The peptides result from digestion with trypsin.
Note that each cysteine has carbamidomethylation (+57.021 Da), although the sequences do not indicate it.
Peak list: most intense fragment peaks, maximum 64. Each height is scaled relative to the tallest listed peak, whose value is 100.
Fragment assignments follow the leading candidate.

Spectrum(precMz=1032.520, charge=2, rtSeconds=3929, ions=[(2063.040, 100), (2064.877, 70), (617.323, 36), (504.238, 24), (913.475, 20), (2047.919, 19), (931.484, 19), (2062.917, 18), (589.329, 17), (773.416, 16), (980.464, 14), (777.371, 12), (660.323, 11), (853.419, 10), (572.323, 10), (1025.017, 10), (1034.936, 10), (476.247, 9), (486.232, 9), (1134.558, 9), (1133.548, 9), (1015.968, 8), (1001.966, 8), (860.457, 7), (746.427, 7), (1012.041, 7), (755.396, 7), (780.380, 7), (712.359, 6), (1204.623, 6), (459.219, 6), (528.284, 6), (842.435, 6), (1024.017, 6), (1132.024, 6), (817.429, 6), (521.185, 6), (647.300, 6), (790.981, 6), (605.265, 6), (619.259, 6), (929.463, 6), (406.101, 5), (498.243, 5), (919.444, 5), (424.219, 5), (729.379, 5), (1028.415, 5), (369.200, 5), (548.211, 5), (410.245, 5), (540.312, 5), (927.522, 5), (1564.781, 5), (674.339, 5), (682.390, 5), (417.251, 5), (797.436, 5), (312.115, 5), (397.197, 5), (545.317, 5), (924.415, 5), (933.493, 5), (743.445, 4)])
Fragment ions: 1133.548 is y10 | 1204.623 is y11 | 504.238 is b5 | 617.323 is b6 | 674.339 is b7 | 773.416 is b8 | 860.457 is b9 | 931.484 is b10 | 486.232 is b5-H2O | 755.396 is b8-H2O | 842.435 is b9-H2O | 913.475 is b10-H2O | 476.247 is a5 | 589.329 is a6 | 1024.017 is prec-NH3++ | 1134.558 is y10 iso1
Peptide candidates:
#1 GADIFIGVSAPGTLTQDM(+15.99)VR, 0.90
Chemical formula: C89H146N24O30S | Theoretical neutral mass: 2063.0357 Da | Backbone bonds with an ion: 6 of 19 | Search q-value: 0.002 | Neutral mass: 2063.025 Da | Residues the ladder does not order: G1-F5, P11-R20